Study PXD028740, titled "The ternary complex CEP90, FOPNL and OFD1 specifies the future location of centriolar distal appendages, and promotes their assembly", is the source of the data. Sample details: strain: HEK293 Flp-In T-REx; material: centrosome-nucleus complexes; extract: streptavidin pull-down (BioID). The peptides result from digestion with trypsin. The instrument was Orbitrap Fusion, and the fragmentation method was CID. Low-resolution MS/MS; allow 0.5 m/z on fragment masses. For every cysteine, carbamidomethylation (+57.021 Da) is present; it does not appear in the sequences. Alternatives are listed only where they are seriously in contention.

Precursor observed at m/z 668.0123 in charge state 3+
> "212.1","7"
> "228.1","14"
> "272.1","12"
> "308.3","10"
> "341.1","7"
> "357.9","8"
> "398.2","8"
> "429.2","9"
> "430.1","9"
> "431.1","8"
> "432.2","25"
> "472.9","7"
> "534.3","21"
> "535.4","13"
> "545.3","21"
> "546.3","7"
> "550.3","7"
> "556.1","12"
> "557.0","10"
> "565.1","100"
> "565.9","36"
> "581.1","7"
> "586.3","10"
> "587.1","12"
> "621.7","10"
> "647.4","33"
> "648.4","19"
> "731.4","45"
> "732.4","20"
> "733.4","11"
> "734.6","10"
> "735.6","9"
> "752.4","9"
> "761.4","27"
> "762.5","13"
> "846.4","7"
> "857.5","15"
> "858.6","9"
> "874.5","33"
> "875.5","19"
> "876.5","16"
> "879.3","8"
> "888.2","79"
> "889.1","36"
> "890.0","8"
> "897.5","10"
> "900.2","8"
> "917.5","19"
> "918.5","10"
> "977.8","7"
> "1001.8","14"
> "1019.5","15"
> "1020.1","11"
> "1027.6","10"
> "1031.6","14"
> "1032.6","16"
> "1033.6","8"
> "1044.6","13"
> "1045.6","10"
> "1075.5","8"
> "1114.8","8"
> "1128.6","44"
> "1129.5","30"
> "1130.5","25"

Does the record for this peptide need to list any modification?
The answer is no.

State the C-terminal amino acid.
It is arginine (R).

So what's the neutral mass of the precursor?
Mass (neutral) 2001.015 Da, computed as (m/z − 1.00728) × 3.

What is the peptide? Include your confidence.
LNPPLPEIPNGEWLCPR (prob. 99%)

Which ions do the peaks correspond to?
- 228.1: b2
- 272.1: y2
- 432.2: y3
- 534.3: b10-H2O^2
- 545.3: y4
- 546.3: y4 13C
- 565.1: y9^2
- 731.4: y5
- 732.4: y5 13C
- 761.4: b7
- 762.5: b7 13C
- 874.5: b8
- 875.5: b8 13C
- 888.2: y15^2
- 917.5: y7
- 918.5: y7 13C
- 1031.6: y8
- 1128.6: y9
- 1129.5: y9 13C

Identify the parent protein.
Chromodomain-helicase-DNA-binding protein 5 (CHD5, Q8TDI0), residues 443 to 459 (not unique: other genes encoding it, 1).

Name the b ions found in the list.
b2, b7 and b8.

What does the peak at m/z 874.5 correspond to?
m/z 874.5 = b8; the first 8 residues (LNPPLPEI), charge 1+.